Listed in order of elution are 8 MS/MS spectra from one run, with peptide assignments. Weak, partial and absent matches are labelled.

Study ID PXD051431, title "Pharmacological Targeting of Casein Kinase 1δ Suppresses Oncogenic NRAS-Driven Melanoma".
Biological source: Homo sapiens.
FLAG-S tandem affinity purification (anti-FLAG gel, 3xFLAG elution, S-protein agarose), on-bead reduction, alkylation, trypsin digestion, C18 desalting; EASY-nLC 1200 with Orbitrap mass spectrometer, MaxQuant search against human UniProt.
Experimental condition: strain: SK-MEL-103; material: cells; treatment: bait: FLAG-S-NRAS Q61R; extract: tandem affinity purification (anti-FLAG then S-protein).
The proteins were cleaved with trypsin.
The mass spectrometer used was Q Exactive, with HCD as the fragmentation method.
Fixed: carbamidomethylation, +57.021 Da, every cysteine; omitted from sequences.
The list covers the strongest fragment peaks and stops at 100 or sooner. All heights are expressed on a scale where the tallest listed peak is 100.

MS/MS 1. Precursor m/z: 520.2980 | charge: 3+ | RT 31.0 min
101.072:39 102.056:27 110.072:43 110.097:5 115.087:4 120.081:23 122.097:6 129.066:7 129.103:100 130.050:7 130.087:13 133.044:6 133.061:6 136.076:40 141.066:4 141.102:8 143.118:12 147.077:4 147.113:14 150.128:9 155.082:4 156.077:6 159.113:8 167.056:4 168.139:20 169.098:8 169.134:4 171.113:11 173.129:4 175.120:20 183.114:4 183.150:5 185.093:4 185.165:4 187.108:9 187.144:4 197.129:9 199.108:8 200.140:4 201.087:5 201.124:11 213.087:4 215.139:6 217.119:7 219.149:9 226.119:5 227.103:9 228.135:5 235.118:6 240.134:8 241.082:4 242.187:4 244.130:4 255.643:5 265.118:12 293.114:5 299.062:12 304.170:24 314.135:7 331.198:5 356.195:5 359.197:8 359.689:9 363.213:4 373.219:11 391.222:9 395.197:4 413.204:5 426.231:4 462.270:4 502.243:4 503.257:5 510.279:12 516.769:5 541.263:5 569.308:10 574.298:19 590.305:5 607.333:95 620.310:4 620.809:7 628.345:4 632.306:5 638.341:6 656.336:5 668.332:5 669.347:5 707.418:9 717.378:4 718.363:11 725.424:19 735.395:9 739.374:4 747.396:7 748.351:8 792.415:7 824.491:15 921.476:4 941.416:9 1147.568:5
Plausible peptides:
#1 LGIKPESVQPHRPT, 0.99
PTMs: none | Neutral mass: 1557.872 Da
Peaks accounted for: 101.072 is Q immonium, 102.056 is y1-H2O+, 110.072 is H immonium, 143.118 is a2+, 171.113 is b2+, 199.108 is y2-H2O+, 217.119 is y2+, 255.643 is y4++, 304.170 is y5++, 314.135 is int PES, 356.195 is y3-NH3+, 359.197 is y6-H2O++, 359.689 is y6-NH3++, 363.213 is b7++, 373.219 is y3+, 391.222 is int PHR, 413.204 is int PESV, 510.279 is y4+, 516.769 is y9-H2O++, 541.263 is int PESVQ, 574.298 is y10++, 590.305 is y5-NH3+, 607.333 is y5+, 638.341 is y11++, 707.418 is b7-H2O+, 717.378 is y6-H2O+, 718.363 is y6-NH3+, 725.424 is b7+, 735.395 is y6+, 824.491 is b8+

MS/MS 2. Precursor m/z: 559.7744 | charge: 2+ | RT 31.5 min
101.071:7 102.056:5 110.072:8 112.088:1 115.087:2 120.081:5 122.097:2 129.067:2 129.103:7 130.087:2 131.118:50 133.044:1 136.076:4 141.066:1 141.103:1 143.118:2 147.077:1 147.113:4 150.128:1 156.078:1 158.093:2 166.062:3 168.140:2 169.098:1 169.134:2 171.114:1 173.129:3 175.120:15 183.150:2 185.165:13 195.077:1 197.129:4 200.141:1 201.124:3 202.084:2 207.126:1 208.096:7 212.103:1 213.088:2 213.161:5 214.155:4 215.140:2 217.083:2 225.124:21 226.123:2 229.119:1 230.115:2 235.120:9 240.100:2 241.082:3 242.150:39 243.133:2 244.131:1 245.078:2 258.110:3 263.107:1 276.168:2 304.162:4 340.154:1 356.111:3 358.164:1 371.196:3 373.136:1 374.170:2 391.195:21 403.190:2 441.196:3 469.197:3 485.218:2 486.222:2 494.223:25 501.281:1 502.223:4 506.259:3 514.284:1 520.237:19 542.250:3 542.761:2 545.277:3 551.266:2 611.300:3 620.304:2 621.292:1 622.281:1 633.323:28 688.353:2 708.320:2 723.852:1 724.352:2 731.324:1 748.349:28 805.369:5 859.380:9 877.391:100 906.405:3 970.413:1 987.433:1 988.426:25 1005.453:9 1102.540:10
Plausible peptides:
#1 LQEDLESER, 0.99
PTMs: none | Neutral mass: 1117.534 Da
Peaks accounted for: 101.071 is Q immonium, 102.056 is E immonium, 112.088 is R-NH3 immonium, 158.093 is y1-NH3+, 175.120 is y1+, 201.124 is int DL-CO, 214.155 is a2+, 215.140 is int LE-CO, 217.083 is int ES, 225.124 is b2-NH3+, 229.119 is int DL, 230.115 is int QE-CO, 240.100 is int QE-H2O, 242.150 is b2+, 243.133 is int LE, 245.078 is int ED, 258.110 is int QE, 304.162 is y2+, 340.154 is int EDL-H2O, 358.164 is int EDL, 371.196 is b3+, 373.136 is int QED, 374.170 is y3-NH3+, 391.195 is y3+, 469.197 is b4-NH3+, 486.222 is b4+, 494.223 is y8-H2O++, 502.223 is y4-H2O+, 520.237 is y4+, 633.323 is y5+, 731.324 is y6-NH3+, 748.349 is y6+, 859.380 is y7-H2O+, 877.391 is y7+, 987.433 is y8-H2O+, 988.426 is y8-NH3+, 1005.453 is y8+

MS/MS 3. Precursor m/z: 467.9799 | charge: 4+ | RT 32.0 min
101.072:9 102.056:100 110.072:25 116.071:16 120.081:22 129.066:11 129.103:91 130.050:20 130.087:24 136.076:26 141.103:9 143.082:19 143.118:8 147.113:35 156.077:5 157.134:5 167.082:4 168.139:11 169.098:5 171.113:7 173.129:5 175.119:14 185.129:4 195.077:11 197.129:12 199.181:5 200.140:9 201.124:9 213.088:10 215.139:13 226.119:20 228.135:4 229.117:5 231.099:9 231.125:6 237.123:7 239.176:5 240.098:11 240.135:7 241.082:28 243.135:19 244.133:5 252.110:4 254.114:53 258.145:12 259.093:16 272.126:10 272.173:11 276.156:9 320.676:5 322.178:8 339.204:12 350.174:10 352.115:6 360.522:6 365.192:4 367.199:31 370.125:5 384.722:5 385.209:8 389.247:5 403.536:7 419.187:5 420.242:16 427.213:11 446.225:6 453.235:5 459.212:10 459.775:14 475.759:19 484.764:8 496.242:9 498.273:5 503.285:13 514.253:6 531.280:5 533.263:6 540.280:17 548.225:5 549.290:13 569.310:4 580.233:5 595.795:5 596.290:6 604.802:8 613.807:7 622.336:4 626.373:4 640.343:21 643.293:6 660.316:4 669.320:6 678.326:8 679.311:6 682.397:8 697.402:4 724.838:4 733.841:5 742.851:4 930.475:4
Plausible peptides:
#1 E(me)QLEEEEEAKHNLEK, 0.85
PTMs: methylation on E1 | Neutral mass: 1867.890 Da
Peaks accounted for: 101.072 is Q immonium, 102.056 is E immonium, 110.072 is H immonium, 116.071 is a1+, 129.103 is y1-H2O+, 130.087 is y1-NH3+, 147.113 is y1+, 244.133 is a2+, 254.114 is b2-H2O+, 258.145 is y2-H2O+, 272.126 is b2+, 276.156 is y2+, 320.676 is y5++, 365.192 is int HNL, 367.199 is b3-H2O+, 384.722 is y6++, 385.209 is b3+, 420.242 is y7++, 475.759 is y8-H2O++, 484.764 is y8++, 496.242 is b4-H2O+, 503.285 is y4+, 514.253 is b4+, 533.263 is y13+++, 540.280 is y9-H2O++, 549.290 is y9++, 604.802 is y10-H2O++, 613.807 is y10++, 622.336 is y5-H2O+, 640.343 is y5+, 643.293 is b5+, 669.320 is y11-H2O++, 678.326 is y11++, 733.841 is y12-H2O++, 742.851 is y12++

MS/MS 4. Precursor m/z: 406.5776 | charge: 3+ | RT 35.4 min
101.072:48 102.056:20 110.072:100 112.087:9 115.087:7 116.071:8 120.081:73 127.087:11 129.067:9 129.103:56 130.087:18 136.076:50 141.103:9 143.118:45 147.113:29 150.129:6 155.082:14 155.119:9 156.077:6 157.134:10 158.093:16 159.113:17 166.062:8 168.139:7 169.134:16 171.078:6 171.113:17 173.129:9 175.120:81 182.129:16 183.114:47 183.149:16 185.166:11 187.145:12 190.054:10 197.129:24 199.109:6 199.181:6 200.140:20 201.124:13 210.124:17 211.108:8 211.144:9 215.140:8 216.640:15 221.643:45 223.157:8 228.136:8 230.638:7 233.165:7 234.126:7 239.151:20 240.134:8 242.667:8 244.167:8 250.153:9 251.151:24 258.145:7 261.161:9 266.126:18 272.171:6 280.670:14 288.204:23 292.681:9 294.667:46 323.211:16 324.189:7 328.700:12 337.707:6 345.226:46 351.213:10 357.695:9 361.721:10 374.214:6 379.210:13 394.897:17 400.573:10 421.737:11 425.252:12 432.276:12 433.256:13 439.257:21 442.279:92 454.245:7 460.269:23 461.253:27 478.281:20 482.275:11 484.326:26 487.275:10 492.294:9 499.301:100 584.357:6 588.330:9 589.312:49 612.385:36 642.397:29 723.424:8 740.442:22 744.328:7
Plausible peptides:
#1 QVIHQLGPGLR, 0.99
PTMs: none | Neutral mass: 1216.711 Da
Peaks accounted for: 101.072 is a1+, 110.072 is H immonium, 112.087 is R-NH3 immonium, 127.087 is int GP-CO, 143.118 is int LG-CO, 155.082 is int GP, 158.093 is y1-NH3+, 171.113 is int LG, 175.120 is y1+, 200.140 is a2+, 210.124 is b2-H2O+, 211.108 is b2-NH3+, 221.643 is y4++, 223.157 is int IH-CO, 228.136 is b2+, 230.638 is b4-H2O++, 250.153 is y5++, 251.151 is int IH, 266.126 is int HQ, 288.204 is y2+, 294.667 is b5-H2O++, 323.211 is b3-H2O+, 345.226 is y3+, 351.213 is b6-H2O++, 379.210 is int IHQ, 400.573 is parent-H2O+++, 425.252 is y4-NH3+, 439.257 is y8++, 442.279 is y4+, 460.269 is b4-H2O+, 461.253 is b4-NH3+, 478.281 is b4+, 482.275 is y5-NH3+, 492.294 is int IHQL, 499.301 is y5+, 588.330 is b5-H2O+, 589.312 is b5-NH3+, 612.385 is y6+, 723.424 is y7-NH3+, 740.442 is y7+

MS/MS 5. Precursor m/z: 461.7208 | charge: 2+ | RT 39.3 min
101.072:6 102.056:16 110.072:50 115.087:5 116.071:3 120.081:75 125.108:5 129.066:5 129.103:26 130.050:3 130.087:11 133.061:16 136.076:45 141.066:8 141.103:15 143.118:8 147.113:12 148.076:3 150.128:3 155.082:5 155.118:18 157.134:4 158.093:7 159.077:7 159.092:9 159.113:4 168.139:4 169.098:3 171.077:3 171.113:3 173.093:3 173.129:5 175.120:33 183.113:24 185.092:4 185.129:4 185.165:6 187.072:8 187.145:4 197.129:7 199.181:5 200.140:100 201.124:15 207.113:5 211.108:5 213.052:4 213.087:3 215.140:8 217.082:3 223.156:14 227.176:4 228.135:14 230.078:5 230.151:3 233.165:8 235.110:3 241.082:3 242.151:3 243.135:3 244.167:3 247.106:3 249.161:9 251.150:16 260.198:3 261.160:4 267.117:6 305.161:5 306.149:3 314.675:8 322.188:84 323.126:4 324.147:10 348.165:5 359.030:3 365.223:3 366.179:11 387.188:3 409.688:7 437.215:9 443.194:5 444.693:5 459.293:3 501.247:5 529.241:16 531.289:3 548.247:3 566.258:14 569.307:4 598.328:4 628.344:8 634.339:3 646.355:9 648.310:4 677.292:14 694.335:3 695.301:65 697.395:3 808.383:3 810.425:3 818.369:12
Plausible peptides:
#1 NIEEDFR, 0.99
PTMs: none | Neutral mass: 921.427 Da
Peaks accounted for: 102.056 is E immonium, 120.081 is F immonium, 158.093 is y1-NH3+, 175.120 is y1+, 200.140 is a2+, 211.108 is b2-NH3+, 215.140 is int IE-CO, 228.135 is b2+, 243.135 is int IE, 305.161 is y2-NH3+, 322.188 is y2+, 437.215 is y3+, 548.247 is y4-H2O+, 566.258 is y4+, 677.292 is y5-H2O+, 695.301 is y5+, 808.383 is y6+

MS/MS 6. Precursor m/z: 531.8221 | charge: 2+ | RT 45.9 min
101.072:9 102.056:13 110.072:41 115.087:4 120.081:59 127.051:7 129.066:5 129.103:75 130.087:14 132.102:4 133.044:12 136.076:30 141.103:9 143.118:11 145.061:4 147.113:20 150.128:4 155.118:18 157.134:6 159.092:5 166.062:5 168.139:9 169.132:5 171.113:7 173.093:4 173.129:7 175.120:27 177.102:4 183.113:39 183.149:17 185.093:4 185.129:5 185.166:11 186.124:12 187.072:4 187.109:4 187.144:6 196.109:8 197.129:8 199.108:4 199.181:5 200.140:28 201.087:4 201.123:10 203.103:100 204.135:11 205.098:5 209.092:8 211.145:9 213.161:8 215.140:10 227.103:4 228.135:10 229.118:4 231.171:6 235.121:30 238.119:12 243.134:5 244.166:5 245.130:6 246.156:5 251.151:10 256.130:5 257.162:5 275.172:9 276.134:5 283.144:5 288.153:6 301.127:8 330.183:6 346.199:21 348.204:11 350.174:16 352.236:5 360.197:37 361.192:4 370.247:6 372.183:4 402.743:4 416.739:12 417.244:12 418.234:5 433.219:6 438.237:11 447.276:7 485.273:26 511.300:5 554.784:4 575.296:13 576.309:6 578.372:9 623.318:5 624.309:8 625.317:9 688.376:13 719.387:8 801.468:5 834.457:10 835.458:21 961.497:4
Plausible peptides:
#1 AGKLDPHLVL, 0.75
Neutral mass: 1061.630 Da
Peaks accounted for: 101.072 is a2+, 110.072 is H immonium, 129.066 is b2+, 132.102 is y1+, 213.161 is y2-H2O+, 231.171 is y2+, 257.162 is b3+, 352.236 is b4-H2O+, 360.197 is b7++, 370.247 is b4+, 416.739 is b8++, 417.244 is b8++ M+1, 485.273 is b5+, 578.372 is y5+, 719.387 is b7+

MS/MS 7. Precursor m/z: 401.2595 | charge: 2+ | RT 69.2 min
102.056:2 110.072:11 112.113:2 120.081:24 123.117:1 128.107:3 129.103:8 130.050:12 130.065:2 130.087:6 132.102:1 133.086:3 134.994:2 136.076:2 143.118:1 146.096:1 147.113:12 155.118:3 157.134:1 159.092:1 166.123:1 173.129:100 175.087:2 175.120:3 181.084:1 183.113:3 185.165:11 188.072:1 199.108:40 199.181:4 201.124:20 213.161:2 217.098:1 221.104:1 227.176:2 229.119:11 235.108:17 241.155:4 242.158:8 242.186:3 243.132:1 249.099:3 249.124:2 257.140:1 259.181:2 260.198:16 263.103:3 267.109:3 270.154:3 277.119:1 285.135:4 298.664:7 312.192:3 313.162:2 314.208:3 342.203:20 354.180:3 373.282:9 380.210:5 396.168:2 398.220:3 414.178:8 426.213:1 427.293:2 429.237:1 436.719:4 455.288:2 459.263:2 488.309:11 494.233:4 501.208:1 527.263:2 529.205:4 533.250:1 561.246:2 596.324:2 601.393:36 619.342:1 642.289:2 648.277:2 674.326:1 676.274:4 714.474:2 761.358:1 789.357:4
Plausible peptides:
#1 SLLDILK, 0.75
#2 TVLDILK, 0.20
Neutral mass: 800.504 Da
Peaks accounted for (best match): 129.103 is y1-H2O+, 130.087 is y1-NH3+, 147.113 is y1+, 173.129 is a2+, 183.113 is b2-H2O+, 199.181 is int LL-CO, 201.124 is b2+, 227.176 is int LL, 229.119 is int LD, 242.186 is y2-H2O+, 260.198 is y2+, 314.208 is b3+, 342.203 is int LLD, 373.282 is y3+, 429.237 is b4+, 455.288 is int LLDI, 488.309 is y4+, 601.393 is y5+, 714.474 is y6+

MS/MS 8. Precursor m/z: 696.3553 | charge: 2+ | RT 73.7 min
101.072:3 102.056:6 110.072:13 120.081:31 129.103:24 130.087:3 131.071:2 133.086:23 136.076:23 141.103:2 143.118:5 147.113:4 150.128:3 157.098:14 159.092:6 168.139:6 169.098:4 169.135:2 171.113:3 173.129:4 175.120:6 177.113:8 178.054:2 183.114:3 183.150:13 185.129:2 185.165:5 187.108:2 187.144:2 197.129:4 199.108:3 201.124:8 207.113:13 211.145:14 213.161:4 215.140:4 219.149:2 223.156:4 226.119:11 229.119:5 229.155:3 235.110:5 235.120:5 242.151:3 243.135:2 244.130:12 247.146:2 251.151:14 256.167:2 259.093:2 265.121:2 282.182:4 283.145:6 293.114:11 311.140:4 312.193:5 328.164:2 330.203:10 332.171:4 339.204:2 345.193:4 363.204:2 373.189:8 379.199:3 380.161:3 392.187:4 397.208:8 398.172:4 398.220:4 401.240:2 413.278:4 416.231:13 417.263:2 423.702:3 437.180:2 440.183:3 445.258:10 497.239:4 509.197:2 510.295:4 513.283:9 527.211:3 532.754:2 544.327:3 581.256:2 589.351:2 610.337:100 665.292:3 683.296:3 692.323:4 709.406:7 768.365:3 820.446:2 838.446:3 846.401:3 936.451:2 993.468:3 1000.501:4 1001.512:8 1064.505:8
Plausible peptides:
#1 GVSFYEVPPHLF, 0.99
PTMs: none | Neutral mass: 1390.696 Da
Peaks accounted for: 102.056 is E immonium, 110.072 is H immonium, 120.081 is F immonium, 129.103 is a2+, 136.076 is Y immonium, 157.098 is b2+, 169.098 is int VS-H2O, 169.135 is int VP-CO, 187.108 is int VS, 197.129 is int VP, 201.124 is int EV-CO, 207.113 is int SF-CO, 223.156 is int HL-CO, 226.119 is b3-H2O+, 229.119 is int EV, 235.110 is int SF, 235.120 is int PH, 244.130 is b3+, 251.151 is int HL, 265.121 is int YE-CO, 283.145 is int FY-CO, 293.114 is int YE, 311.140 is int FY, 332.171 is int PPH, 373.189 is b4-H2O+, 380.161 is int SFY-H2O, 398.172 is int SFY, 398.220 is y3-H2O+, 416.231 is y3+, 440.183 is int FYE, 445.258 is int PPHL, 497.239 is int VSFY, 513.283 is y4+, 610.337 is y5+, 665.292 is b6-H2O+, 709.406 is y6+, 820.446 is y7-H2O+, 838.446 is y7+, 1001.512 is y8+